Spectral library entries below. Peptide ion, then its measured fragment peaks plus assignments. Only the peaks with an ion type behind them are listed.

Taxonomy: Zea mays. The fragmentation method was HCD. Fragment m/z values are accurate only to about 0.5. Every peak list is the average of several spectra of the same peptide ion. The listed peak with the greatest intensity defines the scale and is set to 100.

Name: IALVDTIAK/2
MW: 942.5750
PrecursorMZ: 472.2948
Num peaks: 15
157.15 94 a2
185.15 100 b2
369.29 4 a4
432.36 29 y4
433.34 4 y4 M+1
547.39 51 y5
585.41 4 a6
595.41 9 b6-H2O
646.47 61 y6
741.54 3 y7-H2O
759.57 92 y7
760.55 24 y7 M+1
812.57 2 y8-H2O
830.60 68 y8
831.59 18 y8 M+1
P(correct): 99%

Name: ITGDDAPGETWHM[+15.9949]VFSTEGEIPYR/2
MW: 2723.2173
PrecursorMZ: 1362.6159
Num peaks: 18
175.16 18 y1
417.25 23 y3-H2O
435.26 71 y3
548.40 42 y4
734.46 44 y6
863.51 18 y7
964.46 22 y8
1051.67 36 y9
1052.60 25 y9 M+1
1076.91 58 y18^2+
1080.17 96 b20-H2O^2+
1112.45 100 y19^2+
1160.73 21 y20-H2O^2+
1169.83 27 y20^2+
1198.68 48 y10
1199.67 40 y10 M+1
1280.57 24 b12
1297.69 31 y11
P(correct): 98%

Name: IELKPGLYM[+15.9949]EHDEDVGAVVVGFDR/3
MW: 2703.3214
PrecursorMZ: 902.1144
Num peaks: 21
120.10 16 Imm-F
175.12 27 y1
215.09 17 a2
243.11 45 b2
356.17 12 b3
494.22 16 y4
593.30 16 y5
692.39 18 y6
777.34 8 b13-H2O^2+
791.44 15 y7
844.06 15 b14^2+
884.37 8 b15-H2O^2+
919.46 32 y9
920.43 15 y9 M+1
957.58 8 b17^2+
1018.54 18 y10
1062.69 8 y19^2+
1111.14 100 y20^2+
1133.67 8 y11
1262.60 12 y12
1377.65 11 y13
P(correct): 99%